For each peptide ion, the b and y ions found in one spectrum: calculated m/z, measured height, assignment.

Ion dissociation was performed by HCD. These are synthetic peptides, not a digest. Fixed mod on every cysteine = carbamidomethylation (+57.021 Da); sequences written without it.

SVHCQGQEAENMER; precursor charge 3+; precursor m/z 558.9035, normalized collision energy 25
175.119(8) [y1]
187.108(4) [b2]
275.126(3) [y4^2]
304.162(17) [y2]
306.632(1) [b5^2]
324.167(6) [b3]
335.142(15) [b6^2]
339.647(4) [y5^2]
375.166(15) [y6^2]
399.172(32) [b7^2]
435.202(23) [y3]
439.687(3) [y7^2]
463.693(61) [b8^2]
484.197(5) [b4]
499.211(27) [b9^2]
503.717(4) [y8^2]
532.227(7) [y9^2]
549.245(81) [y4]
563.733(9) [b10^2]
612.256(22) [b5]
620.754(4) [b11^2]
669.277(19) [b6]
676.272(3) [y11^2]
678.288(100) [y5]
744.801(7) [y12^2]
749.325(95) [y6]
797.336(32) [b7]
878.367(65) [y7]
926.378(28) [b8]
997.416(9) [b9]
1006.426(3) [y8]

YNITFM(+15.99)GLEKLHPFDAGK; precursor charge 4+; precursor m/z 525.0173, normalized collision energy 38
147.113(22) [y1]
204.134(24) [y2]
275.171(52) [y3]
278.114(54) [b2]
317.663(18) [y6^2]
386.193(4) [y7^2]
390.198(21) [y4]
391.198(8) [b3]
492.245(2) [b4]
506.782(5) [y9^2]
537.267(22) [y5]
571.304(3) [y10^2]
634.320(100) [y6]
656.356(17) [y12^2]
729.874(10) [y13^2]
771.378(22) [y7]
853.932(2) [y15^2]
854.432(4) [b14^2]
884.462(14) [y8]
1012.557(8) [y9]
1141.600(7) [y10]
1254.684(2) [y11]
1311.706(5) [y12]

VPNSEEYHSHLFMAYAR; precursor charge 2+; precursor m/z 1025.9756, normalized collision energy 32
175.119(17) [y1]
480.257(7) [y4]
611.297(13) [y5]
616.803(9) [y10^2]
698.335(8) [y11^2]
758.365(29) [y6]
827.378(5) [y13^2]
870.894(19) [y14^2]
871.449(17) [y7]
927.915(17) [y15^2]
956.411(10) [b8]
976.441(100) [y16^2]
1008.508(32) [y8]
1043.443(6) [b9]
1095.540(55) [y9]
1180.502(8) [b10]
1232.599(49) [y10]
1293.586(9) [b11]
1395.663(28) [y11]
1524.705(12) [y12]
1740.780(6) [y14]
1854.823(12) [y15]

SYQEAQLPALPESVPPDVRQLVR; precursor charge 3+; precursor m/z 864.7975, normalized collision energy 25
379.161(7) [b3]
508.204(7) [b4]
540.320(8) [y9^2]
579.241(9) [b5]
707.299(5) [b6]
746.418(8) [y13^2]
770.500(3) [y6]
820.384(21) [b7]
887.005(100) [y16^2]
943.547(24) [y17^2]
1007.576(28) [y18^2]
1043.094(16) [y19^2]
1101.557(3) [b10]
1107.616(13) [y20^2]

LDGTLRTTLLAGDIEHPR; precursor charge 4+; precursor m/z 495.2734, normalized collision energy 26
175.119(8) [y1]
205.119(4) [y3^2]
229.118(30) [b2]
272.172(36) [y2]
286.140(4) [b3]
326.182(16) [y5^2]
383.696(5) [y6^2]
409.231(26) [y3]
412.206(27) [y7^2]
447.725(53) [y8^2]
486.280(25) [b9^2]
504.267(31) [y9^2]
531.302(19) [y14^3]
538.273(33) [y4]
564.985(6) [y15^3]
583.992(91) [y16^3]
622.334(100) [y17^3]
651.357(13) [y5]
766.384(15) [y6]
823.406(61) [y7]
858.468(33) [b8]
894.443(44) [y8]
971.552(21) [b9]
1007.527(13) [y9]

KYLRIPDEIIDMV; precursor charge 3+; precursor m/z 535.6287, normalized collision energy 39
118.086(100) [y1]
249.127(19) [y2]
443.761(21) [b7^2]
508.282(69) [b8^2]
561.351(11) [b4]
564.824(44) [b9^2]
621.366(13) [b10^2]
674.435(11) [b5]
678.880(15) [b11^2]
886.515(22) [b7]
1015.557(70) [b8]
1128.641(25) [b9]
1356.752(6) [b11]

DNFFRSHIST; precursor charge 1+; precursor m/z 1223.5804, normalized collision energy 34
230.077(17) [b2]
377.146(18) [b3]
457.241(14) [y4]
524.214(6) [b4]
544.273(11) [y5]
680.315(32) [b5]
700.374(7) [y6]
767.347(8) [b6]
847.442(5) [y7]
904.406(11) [b7]
994.510(4) [y8]
1017.490(8) [b8]
1104.522(10) [b9]
1108.553(100) [y9]

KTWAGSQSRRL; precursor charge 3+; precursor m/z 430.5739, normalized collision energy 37
132.102(1) [y1]
230.150(2) [b2]
288.203(4) [y2]
330.201(1) [y5^2]
373.717(1) [y6^2]
402.228(12) [y7^2]
437.746(44) [y8^2]
444.304(1) [y3]
501.759(2) [b9^2]
530.786(84) [y9^2]
544.288(2) [b5]
581.310(100) [y10^2]
631.320(1) [b6]
746.427(1) [y6]
803.448(5) [y7]
874.485(9) [y8]

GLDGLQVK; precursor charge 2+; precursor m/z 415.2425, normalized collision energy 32
147.113(17) [y1]
171.113(69) [b2]
244.166(1) [y4^2]
246.181(37) [y2]
272.676(1) [y5^2]
286.140(58) [b3]
330.190(1) [y6^2]
343.161(3) [b4]
374.240(19) [y3]
386.732(1) [y7^2]
456.245(1) [b5]
487.324(9) [y4]
544.345(49) [y5]
584.304(1) [b6]
659.372(100) [y6]
772.456(1) [y7]

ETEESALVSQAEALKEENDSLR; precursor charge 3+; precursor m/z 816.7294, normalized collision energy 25
175.119(2) [y1]
231.098(15) [b2]
360.140(10) [b3]
375.235(6) [y3]
489.183(7) [b4]
495.746(5) [y8^2]
552.288(2) [y9^2]
576.215(3) [b5]
587.807(4) [y10^2]
604.305(3) [y5]
647.252(5) [b6]
652.328(5) [y11^2]
687.847(8) [y12^2]
733.348(3) [y6]
751.876(11) [y13^2]
760.336(5) [b7]
795.392(100) [y14^2]
844.926(90) [y15^2]
859.404(3) [b8]
862.390(5) [y7]
901.468(69) [y16^2]
936.987(44) [y17^2]
946.436(1) [b9]
980.503(60) [y18^2]
990.485(4) [y8]
1045.024(23) [y19^2]
1103.569(2) [y9]
1109.545(18) [y20^2]
1174.606(2) [y10]
1303.649(1) [y11]
1374.686(1) [y12]
1502.745(1) [y13]
1589.777(1) [y14]